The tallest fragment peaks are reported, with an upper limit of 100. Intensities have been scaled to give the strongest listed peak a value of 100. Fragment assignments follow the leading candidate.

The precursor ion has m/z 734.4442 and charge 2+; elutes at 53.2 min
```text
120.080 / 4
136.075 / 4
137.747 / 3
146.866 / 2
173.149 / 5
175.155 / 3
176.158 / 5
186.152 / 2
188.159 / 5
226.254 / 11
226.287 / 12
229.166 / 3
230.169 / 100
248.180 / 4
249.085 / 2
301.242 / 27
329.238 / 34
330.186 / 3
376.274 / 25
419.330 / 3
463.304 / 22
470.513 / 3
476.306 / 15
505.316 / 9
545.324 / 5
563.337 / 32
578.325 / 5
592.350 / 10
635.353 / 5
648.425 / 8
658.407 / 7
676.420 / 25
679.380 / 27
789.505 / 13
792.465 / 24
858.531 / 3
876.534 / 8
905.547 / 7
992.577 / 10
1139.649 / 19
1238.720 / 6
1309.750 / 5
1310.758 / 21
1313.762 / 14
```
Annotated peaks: y1 +K[+229.1629] 376.274 | y2 +E 505.316 | y3 +S 592.350 | y4 +S 679.380 | y5 +I 792.465 | y6 +I 905.547 | y7 +S 992.577 | y8 +F 1139.649 | b1 +[+229.1629]-V 329.238 | b2 +F 476.306 | b3 +S 563.337 | b4 +I 676.420 | b5 +I 789.505 | b6 +S 876.534 | b3-H2O 545.324 | b4-H2O 658.407 | b6-H2O 858.531 | a1 301.242 | a4 648.425 | imm(F) 120.080 | whole tag 230.169
Putative peptide: [+229.1629]-VFSIISSEK[+229.1629], 0.99
Modified residues: a TMT 6/10/11-plex tag on the N-terminus and a TMT 6/10/11-plex tag on K9 | Molecular formula: C62[13C]8H116N12[15N]2O19 | Calculated monoisotopic mass: 1466.8750 Da | Mass error: -0.8 ppm | Bonds covered: 8 of 8 | Protein: Nuclear valosin-containing protein-like (NVL, O15381) | Species: Homo sapiens | Precursor neutral mass: 1466.874 Da

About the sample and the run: The specimen is from Homo sapiens. Sample conditions: strain: SaOS-2; material: osteosarcoma cells; tmt mix: MST4 overexpression and empty vector control, three replicates each. Cleaved with trypsin. Which instrument and fragmentation? Orbitrap Fusion and HCD.